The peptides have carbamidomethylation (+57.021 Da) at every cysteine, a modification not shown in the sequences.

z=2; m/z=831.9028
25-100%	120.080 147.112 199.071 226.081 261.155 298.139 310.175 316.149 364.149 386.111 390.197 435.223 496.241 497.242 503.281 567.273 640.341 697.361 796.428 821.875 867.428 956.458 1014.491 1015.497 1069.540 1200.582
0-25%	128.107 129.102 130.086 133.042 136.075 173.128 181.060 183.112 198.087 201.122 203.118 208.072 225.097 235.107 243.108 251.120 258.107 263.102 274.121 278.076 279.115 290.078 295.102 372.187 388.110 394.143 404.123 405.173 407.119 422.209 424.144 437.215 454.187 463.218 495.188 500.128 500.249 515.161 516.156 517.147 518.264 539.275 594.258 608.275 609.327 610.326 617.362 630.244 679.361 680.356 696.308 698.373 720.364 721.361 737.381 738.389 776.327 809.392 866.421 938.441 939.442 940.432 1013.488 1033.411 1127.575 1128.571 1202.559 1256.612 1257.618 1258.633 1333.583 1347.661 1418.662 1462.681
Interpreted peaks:
  147.112 y1+
  261.155 y3+
  390.197 y4+
  503.281 y5+
  640.341 y6+
  697.361 y7+
  796.428 y8+
  956.458 y9+
  1069.540 y10+
  1200.582 y11+
  1347.661 y12+
  1462.681 y13+
  201.122 b2+
  316.149 b3+
  463.218 b4+
  594.258 b5+
  129.102 y1-H2O+
  130.086 y1-NH3+
  372.187 y4-H2O+
  938.441 y9-H2O+
  183.112 b2-H2O+
  298.139 b3-H2O+
  173.128 a2+
  435.223 a4+
  364.149 TDF internal
  394.143 DFM internal
  437.215 GHLE internal
  454.187 CVGH internal
  495.188 TDFM internal
  120.080 imm(F)
  133.042 imm(C(cam))
Candidates, best first: {"VTDFMLCVGHLEGGK": "99%"}
Modifications: only the fixed ones | Calculated mass: 1661.7905 Da | Error: +0.3 ppm | Intensity explained: 46% | Backbone bonds with an ion: 12 of 14 | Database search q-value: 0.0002 | Protein match: Kallikrein-1 (KLK1, P06870) | Residues: 193-207 | Organism: Homo sapiens | Measured neutral mass: 1661.791 Da | Stretches of unproven order: V1-T2

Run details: Derived from Homo sapiens. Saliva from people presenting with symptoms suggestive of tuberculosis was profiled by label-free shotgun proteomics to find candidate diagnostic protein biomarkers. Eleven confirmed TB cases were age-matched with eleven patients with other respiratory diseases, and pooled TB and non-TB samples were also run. Recorded for this sample: material: saliva. Peptides were generated by digestion with trypsin. Setup: Q Exactive, HCD.